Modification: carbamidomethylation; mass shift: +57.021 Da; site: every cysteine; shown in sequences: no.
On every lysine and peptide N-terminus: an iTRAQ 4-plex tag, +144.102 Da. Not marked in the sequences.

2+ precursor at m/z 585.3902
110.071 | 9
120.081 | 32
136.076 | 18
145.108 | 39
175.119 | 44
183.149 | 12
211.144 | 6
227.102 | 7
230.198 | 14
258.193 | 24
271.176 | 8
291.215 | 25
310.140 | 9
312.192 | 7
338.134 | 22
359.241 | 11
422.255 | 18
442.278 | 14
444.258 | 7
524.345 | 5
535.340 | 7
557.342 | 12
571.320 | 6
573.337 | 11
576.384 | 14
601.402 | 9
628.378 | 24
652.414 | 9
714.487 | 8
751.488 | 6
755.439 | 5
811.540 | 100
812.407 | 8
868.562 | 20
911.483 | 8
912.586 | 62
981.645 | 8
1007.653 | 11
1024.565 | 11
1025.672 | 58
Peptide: LTPLTVLLR
Certainty: very high, 99%
Competing matches: none in contention
Molecular formula: C52[13C]3H100N13[15N]O13 | Theoretical neutral mass: 1168.7665 Da | Mass error: -0.6 ppm | Intensity explained: 52% | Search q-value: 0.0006 | Taxon: Mus musculus | Neutral mass: 1168.766 Da
Assignments: 175.12 (y1), 601.40 (y5), 714.49 (y6), 811.54 (y7), 912.59 (y8), 258.19 (b1), 359.24 (b2), 271.18 (y2-17), 652.41 (b5-18), 751.49 (b6-18), 230.20 (a1), 576.38 (p-18^2), 183.15 (internal-PL-28), 211.14 (internal-PL), 312.19 (internal-TPL), 524.35 (internal-PLTVL), 145.11 (tag ion)

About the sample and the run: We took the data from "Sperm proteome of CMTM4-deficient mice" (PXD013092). Origin (species): Mus musculus. Conditions of this sample: material: sperm; itraq mix: Cmtm4 knockout and wild type. Enzymatic digestion was performed using trypsin. Mass spectrometer used: Q Exactive.